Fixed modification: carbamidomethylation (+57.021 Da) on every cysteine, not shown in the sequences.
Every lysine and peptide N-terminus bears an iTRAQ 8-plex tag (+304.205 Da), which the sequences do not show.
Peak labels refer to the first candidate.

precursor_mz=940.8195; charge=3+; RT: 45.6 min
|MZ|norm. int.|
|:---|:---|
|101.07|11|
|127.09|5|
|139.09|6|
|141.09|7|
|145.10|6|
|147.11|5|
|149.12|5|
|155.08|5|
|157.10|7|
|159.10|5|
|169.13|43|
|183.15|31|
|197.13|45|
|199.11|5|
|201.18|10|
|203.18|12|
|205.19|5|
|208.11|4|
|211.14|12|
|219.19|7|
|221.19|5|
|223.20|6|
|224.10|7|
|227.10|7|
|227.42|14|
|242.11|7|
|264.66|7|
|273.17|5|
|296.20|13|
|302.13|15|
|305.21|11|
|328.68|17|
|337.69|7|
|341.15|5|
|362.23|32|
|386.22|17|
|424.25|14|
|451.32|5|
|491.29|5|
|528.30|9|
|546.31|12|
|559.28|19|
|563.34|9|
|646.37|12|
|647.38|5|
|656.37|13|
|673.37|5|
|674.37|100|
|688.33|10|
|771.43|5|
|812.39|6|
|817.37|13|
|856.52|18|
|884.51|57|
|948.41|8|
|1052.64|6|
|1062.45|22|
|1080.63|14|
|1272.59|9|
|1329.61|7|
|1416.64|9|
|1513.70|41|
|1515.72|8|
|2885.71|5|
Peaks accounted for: imm. Q at 101.07, int. GP-CO at 127.09, int. GP at 155.08, int. PV-CO at 169.13, int. PL-CO at 183.15, int. PV at 197.13, int. PE-CO at 199.11, int. PL at 211.14, int. PSG-H2O at 224.10, int. PE at 227.10, int. PSG at 242.11, int. PVV at 296.20, y3 at 302.13, b1 at 362.23, int. PVVQ at 424.25, b3-H2O at 528.30, b3 at 546.31, y5 at 559.28, b4-H2O at 656.37, b4 at 674.37, y6 at 688.33, b5 at 771.43, y15-H2O++ at 812.39, y7 at 817.37, a6 at 856.52, b6 at 884.51, y8 at 948.41, a8 at 1052.64, y9 at 1062.45, b8 at 1080.63, y11 at 1272.59, y12 at 1329.61, y13 at 1416.64, y14 at 1513.70
Candidates, best first:
1. GPSQPLPVVQPSGPINMEETRPEG	99%
Elemental formula: C115[13C]7H198N33[15N]O40S | Precursor mass error: -2.3 ppm | Intensity explained: 73% | Bond coverage: 16 of 23 | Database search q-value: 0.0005 | Precursor neutral mass: 2819.437 Da | Specificity: one end was not made by the enzyme | Order not shown by the fragments: P2-S3, P7-V8, V9-Q10, P14-I15, T20-R21, P22-G24

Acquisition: Sample source (organism): Capra hircus. Experimental condition: strain: Anhui white goat; material: ovary; itraq mix: prepubertal and pubertal ovaries. Proteolysis was carried out with trypsin. Instrument = Q Exactive HF.